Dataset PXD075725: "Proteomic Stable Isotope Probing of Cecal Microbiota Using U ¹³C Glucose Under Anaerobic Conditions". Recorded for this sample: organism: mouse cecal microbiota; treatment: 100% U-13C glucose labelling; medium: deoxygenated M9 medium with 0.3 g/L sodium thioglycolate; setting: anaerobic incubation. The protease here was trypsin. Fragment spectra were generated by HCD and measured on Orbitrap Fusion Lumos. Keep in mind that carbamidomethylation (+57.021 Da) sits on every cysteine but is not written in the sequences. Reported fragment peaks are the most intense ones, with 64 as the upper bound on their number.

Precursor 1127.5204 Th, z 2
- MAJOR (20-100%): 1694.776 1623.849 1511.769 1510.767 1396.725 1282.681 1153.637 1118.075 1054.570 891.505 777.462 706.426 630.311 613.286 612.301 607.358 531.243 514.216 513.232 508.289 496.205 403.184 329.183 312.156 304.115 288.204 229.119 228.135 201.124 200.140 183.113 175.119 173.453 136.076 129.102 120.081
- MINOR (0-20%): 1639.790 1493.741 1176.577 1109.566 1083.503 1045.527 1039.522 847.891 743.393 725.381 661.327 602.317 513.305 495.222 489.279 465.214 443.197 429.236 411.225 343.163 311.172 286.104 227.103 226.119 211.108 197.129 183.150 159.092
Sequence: VEVTMPEEYMGDVIGDLNSR (0.45); or VEVTMPEEYMGDVIGDINSR (0.45)
Leucine and isoleucine cannot be told apart here.
Observed mass: 2253.026 Da
Ion assignments for the leading candidate:
175.119: y1 +R
489.279: y4 +LNS
661.327: y6 +GD
1045.527: y10
1176.577: y11 +M
1694.776: y15
847.891: y15++
229.119: b2 +VE
429.236: b4 +VT
211.108: b2-H2O
411.225: b4-H2O
201.124: a2
136.076: Imm-Y